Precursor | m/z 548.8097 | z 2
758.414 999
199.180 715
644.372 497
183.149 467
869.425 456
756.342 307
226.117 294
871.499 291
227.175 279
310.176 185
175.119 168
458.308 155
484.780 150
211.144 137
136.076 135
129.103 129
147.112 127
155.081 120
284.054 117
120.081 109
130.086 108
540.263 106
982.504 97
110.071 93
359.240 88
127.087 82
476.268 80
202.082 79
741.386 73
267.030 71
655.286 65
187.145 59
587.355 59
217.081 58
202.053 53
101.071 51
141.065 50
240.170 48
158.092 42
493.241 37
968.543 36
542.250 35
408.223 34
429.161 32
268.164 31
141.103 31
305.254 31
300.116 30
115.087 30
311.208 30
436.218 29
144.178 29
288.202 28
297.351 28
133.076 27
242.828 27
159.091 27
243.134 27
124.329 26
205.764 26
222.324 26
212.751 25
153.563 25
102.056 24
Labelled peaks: 101.07 a2 | 102.06 Imm-E | 158.09 y1-NH3 | 175.12 y1 | 226.12 b3 | 268.16 int GPL | 288.20 y2 | 359.24 y3 | 436.22 b5-NH3 | 458.31 y4 | 476.27 y9-NH3^2 | 484.78 y9^2 | 493.24 b6-NH3 | 587.36 y5 | 644.37 y6 | 741.39 y7-NH3 | 758.41 y7 | 871.50 y8 | 968.54 y9
Rank 1: AGPLNGEVALR 0.99
PTMs: none
Monoisotopic mass: 1095.6037 Da
Intensity explained: 39%
Bond coverage: 9 of 10
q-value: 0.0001
From protein: Apolipoprotein Bb, tandem duplicate 1 isoform X1 (apobb.1, A0A8M2B7H0)
Residues: 1434-1444
Species: Danio rerio
Neutral mass: 1095.605 Da
Residues the ladder does not order: A1-G2

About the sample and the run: The sample was obtained from Danio rerio. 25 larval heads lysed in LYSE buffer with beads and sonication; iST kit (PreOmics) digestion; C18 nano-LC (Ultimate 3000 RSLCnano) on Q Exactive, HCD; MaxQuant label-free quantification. Sample conditions: material: larval heads. Protein digestion was performed with trypsin. Spectrometer: Q Exactive. Fragment peaks have been charge-reduced to 1+ wherever their charge could be determined.